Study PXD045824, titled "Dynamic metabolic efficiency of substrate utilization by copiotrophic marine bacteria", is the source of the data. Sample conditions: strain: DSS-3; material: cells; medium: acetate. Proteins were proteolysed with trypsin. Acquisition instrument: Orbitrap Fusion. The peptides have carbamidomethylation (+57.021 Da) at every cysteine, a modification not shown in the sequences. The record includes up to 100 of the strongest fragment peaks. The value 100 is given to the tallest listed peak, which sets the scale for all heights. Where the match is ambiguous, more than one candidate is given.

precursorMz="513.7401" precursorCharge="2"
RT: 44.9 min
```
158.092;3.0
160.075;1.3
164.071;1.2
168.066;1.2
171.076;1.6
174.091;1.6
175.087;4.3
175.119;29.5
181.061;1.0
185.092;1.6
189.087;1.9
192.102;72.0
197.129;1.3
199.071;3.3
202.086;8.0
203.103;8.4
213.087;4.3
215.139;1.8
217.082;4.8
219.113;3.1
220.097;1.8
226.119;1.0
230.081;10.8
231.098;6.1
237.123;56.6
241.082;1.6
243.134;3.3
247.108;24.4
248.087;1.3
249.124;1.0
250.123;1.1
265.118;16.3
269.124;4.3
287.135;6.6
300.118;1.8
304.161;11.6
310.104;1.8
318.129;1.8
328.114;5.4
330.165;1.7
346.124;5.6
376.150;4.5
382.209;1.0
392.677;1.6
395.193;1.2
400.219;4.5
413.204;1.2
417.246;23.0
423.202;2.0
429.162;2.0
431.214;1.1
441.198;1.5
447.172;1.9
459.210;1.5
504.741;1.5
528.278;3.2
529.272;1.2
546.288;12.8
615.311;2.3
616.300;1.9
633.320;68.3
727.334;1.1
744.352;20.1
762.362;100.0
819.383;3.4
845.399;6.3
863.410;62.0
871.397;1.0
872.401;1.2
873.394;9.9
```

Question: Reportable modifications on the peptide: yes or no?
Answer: No, nothing to report.

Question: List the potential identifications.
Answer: YTESEIER
Estimated confidence: 0.99
Alternatives: none found

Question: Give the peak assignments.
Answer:
158.092: y1-NH3
175.119: y1
189.087: internal ES-CO
199.071: internal ES-H2O
203.103: internal TE-CO
213.087: internal TE-H2O
215.139: internal EI-CO
217.082: internal ES
231.098: internal TE
237.123: a2
243.134: internal EI
247.108: b2-H2O
265.118: b2
287.135: y2-NH3
300.118: internal TES-H2O
304.161: y2
318.129: internal TES
328.114: internal ESE-H2O
330.165: internal SEI
346.124: internal ESE
376.150: b3-H2O
400.219: y3-NH3
417.246: y3
423.202: y7-H2O++
447.172: internal TESE
459.210: internal ESEI
528.278: y4-H2O
546.288: y4
615.311: y5-H2O
616.300: y5-NH3
633.320: y5
744.352: y6-H2O
762.362: y6
845.399: y7-H2O
863.410: y7

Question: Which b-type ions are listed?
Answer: b2.

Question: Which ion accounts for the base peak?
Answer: The ion y6 gives the peak at m/z 762.362; it corresponds to the last 6 residues (ESEIER), charge 1+.